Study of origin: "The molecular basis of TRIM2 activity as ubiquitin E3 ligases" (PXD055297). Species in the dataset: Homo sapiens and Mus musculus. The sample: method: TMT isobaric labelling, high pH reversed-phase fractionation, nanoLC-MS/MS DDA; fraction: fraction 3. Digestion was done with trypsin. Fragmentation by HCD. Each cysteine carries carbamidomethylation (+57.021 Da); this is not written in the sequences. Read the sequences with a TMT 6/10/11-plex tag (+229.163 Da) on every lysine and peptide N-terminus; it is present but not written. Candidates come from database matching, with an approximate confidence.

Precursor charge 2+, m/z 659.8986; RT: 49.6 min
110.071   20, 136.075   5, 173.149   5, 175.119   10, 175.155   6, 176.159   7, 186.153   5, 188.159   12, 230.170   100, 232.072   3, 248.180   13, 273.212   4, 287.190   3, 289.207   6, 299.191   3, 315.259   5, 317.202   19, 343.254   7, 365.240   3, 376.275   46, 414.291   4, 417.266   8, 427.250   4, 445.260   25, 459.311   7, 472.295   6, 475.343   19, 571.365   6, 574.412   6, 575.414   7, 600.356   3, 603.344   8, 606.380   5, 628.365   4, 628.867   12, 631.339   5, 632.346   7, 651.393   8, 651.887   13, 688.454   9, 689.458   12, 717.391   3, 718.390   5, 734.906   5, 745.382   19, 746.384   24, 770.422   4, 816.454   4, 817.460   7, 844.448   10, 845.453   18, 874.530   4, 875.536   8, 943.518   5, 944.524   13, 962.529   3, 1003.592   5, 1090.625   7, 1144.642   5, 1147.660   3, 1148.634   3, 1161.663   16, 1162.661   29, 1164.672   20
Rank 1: SQWNVVK
Assignment confidence: 99%
Competing matches: none close
Modified residues: only the fixed ones; Chemical formula: C55[13C]8H101N13[15N]2O15; Precursor mass error: +1.2 ppm; Share of listed intensity explained: 44%; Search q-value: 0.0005; Residues whose order the peaks leave open: none
Peaks accounted for:
- 230.170: cleaved tag
- 376.275: y1
- 445.260: b2
- 745.382: b4
- 475.343: y2
- 317.202: b1
- 844.448: b5
- 688.454: y4
- 603.344: a3
- 417.266: a2
- 289.207: a1
- 574.412: y3
- 631.339: b3
- 943.518: b6
- 816.454: a5
- 874.530: y5
- 427.250: b2-H2O
- 717.391: a4